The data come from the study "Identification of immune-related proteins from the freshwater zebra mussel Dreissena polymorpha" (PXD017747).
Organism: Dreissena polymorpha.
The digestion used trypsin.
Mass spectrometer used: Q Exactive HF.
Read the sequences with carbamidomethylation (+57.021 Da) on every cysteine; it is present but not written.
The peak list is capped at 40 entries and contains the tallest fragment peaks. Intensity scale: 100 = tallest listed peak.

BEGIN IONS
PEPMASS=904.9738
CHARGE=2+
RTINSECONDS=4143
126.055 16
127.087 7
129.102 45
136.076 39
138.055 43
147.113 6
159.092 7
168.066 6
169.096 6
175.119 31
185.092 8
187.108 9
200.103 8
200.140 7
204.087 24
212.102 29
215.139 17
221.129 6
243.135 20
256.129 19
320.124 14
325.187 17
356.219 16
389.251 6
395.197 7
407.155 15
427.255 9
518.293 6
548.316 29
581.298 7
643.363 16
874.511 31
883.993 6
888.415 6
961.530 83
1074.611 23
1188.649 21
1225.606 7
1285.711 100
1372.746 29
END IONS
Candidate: VSSYSPNISGSLVETLR
Certainty: 0.99
Modifications: none; Formula: C78H129N21O28; Precursor error: +0.8 ppm; Protein: Amine oxidase domain-containing protein (DPMN_159540, A0A9D4IP87); Position in protein: 276-292; Species: Dreissena polymorpha; Neutral mass: 1807.933 Da; Residues whose order the peaks leave open: V1-S2, S3-Y4, S9-V13, T15-L16
Explained peaks:
175.119	y1
389.251	y3
518.293	y4
961.530	y9
1074.611	y10
1188.649	y11
1285.711	y12
643.363	y12++
1372.746	y13
187.108	b2
169.096	b2-H2O
256.129	b3-H2O
185.092	internal SP
212.102	internal PN
215.139	internal TL
325.187	internal PNI
136.076	immonium Y